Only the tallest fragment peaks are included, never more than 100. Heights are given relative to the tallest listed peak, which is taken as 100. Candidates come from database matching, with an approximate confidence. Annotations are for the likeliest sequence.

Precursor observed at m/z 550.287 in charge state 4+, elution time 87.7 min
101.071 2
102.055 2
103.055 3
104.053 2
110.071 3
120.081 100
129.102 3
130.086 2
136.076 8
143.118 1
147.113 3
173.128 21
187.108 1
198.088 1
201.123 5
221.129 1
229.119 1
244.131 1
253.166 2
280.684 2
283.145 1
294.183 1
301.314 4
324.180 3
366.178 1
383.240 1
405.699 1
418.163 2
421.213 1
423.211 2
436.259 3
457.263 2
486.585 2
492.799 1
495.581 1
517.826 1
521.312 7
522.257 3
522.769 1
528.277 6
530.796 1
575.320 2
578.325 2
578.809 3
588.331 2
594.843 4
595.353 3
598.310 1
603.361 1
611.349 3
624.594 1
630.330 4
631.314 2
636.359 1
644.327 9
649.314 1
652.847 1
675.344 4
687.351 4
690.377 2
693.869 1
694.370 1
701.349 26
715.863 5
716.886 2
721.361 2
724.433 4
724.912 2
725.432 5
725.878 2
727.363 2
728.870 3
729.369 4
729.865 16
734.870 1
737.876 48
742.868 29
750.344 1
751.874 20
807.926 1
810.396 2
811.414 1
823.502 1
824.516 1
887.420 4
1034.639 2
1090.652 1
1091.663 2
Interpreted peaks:
- 147.113: y1 +K
- 280.684: y4++ +TRR
- 436.259: y7++ +PVD
- 492.799: y8++ +L
- 521.312: y9++ +G
- 594.843: y10++ +F
- 725.878: y12++ +DM(ox)
- 421.213: b4
- 649.314: b6 +VE
- 130.086: y1-NH3
- 631.314: b6-H2O
- 129.102: a2
- 102.055: imm(E)
- 104.053: imm(M)
- 120.081: imm(F)
- 136.076: imm(Y)
Assignment: VGTYVEVDM(ox)FGLPVDTRRK (high)
Theoretical neutral mass: 2197.1201 Da
Explained intensity: 32%
Bonds covered: 9 of 18
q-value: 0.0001
Residues whose order the peaks leave open: V1-Y4, V5-E6, D8-M9, P13-D15, T16-R18
Another precursor seems to contribute: TVSGVNGPLVILDHVK [z=3] - b2 201.123, y3 383.240, y5 611.349, y6 724.433, y7 823.502

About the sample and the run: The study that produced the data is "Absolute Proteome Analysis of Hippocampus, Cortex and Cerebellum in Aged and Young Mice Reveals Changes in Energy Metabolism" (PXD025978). The analysed material came from Mus musculus. The enzyme used for digestion was trypsin. Instrument: Q Exactive HF; fragmentation: HCD.